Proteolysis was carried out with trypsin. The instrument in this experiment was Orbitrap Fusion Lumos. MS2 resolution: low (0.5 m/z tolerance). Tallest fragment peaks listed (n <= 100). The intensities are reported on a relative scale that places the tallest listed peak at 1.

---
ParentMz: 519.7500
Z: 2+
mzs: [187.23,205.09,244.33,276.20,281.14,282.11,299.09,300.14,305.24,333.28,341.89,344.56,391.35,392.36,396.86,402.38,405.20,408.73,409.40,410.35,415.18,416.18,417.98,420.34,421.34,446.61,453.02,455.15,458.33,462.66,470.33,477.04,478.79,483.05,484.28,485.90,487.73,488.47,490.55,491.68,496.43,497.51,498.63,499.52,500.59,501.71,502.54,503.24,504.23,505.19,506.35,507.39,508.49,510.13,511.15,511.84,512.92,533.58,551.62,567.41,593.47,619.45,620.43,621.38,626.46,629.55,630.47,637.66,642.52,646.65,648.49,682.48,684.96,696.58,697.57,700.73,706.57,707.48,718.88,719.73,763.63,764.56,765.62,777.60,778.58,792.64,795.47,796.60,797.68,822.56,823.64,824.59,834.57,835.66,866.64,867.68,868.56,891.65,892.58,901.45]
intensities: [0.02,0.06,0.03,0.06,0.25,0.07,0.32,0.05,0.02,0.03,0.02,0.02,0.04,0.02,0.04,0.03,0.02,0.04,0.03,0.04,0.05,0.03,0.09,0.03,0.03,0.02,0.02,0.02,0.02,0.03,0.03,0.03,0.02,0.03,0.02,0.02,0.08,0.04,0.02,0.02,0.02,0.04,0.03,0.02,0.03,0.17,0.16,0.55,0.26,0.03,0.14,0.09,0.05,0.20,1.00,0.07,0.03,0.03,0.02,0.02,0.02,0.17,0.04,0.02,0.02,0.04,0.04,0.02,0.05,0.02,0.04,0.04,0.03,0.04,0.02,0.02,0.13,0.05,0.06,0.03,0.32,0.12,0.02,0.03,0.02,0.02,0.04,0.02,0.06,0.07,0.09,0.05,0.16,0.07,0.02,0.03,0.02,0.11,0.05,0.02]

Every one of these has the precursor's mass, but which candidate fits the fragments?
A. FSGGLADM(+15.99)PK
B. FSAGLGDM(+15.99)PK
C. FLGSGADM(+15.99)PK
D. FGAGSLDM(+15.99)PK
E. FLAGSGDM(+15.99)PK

Option: D; peptide: FGAGSLDM(+15.99)PK.

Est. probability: 99%
Identified fragments:
511.15: prec-H2O^2
763.63: y7
619.45: y5
834.57: y8
506.35: y4
706.57: y6
764.56: y7+i
891.65: y9
417.98: y8^2
835.66: y8+i
205.09: b2
276.20: b3
707.48: y6+i
795.47: b8
630.47: b7-H2O
648.49: b7
391.35: y3
402.38: b5-H2O
244.33: y2
333.28: b4
420.34: b5
796.60: b8+i